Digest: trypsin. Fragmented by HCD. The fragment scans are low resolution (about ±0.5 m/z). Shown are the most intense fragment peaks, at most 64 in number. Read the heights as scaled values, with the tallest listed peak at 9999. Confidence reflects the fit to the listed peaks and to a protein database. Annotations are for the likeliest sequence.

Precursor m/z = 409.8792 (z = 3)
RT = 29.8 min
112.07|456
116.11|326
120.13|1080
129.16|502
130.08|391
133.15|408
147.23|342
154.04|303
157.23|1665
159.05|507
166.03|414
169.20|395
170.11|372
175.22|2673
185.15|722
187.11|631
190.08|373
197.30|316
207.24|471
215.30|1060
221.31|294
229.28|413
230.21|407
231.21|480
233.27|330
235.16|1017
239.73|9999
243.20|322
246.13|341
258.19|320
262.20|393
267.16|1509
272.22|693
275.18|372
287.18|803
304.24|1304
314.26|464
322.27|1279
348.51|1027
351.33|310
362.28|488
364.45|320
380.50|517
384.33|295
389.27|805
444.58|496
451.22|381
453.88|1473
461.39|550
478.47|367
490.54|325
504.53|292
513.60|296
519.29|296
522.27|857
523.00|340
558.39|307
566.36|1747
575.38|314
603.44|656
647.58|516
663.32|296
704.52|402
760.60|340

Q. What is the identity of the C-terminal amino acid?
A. Arginine [R].

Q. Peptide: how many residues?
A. Residue count: 10.

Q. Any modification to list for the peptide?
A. Negative.

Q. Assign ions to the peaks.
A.
| m/z | ion |
|---|---|
| 175.22 | y1 |
| 478.47 | y3 |
| 239.73 | y3++ |
| 389.27 | y6++ |
| 453.88 | y7++ |
| 522.27 | y8++ |
| 185.15 | b2 |
| 322.27 | b3 |
| 451.22 | b4 |
| 304.24 | b3-H2O |
| 157.23 | a2 or y1-H2O |
| 120.13 | imm F |

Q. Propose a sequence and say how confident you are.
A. SPHEIADFRR
Reliability: almost certain, 99%

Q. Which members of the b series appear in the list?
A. b2, b3 and b4.